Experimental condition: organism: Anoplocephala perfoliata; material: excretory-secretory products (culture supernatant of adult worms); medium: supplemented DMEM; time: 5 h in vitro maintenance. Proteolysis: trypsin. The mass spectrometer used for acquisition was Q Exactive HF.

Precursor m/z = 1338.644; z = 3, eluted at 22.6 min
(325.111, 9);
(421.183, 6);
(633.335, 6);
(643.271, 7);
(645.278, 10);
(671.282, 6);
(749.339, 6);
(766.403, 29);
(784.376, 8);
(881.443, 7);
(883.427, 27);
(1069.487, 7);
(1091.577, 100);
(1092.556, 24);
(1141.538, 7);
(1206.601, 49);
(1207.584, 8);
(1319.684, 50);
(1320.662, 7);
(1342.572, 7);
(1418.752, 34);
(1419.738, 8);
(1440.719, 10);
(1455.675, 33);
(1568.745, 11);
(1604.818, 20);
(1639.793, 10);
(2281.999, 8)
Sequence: SYPDHAIVGEESGILAGENENVQWVIDPLDGTTNFVK
Match probability: 90%
PTMs: none; Elemental formula: C178H269N45O61; Monoisotopic mass: 4012.9331 Da; Backbone bonds with an ion: 16 of 36; Neutral mass: 4012.910 Da
Ions assigned: internal-PDHA (421.183), internal-PDHAIV (633.335), b6 (671.282), y7 (766.403), b7 (784.376), y8 (881.443), b8 (883.427), b10 (1069.487), y10 (1091.577), b22++ (1141.538), y11 (1206.601), y12 (1319.684), b13 (1342.572), y13 (1418.752), b14 (1455.675), b15 (1568.745), y14 (1604.818), b16 (1639.793)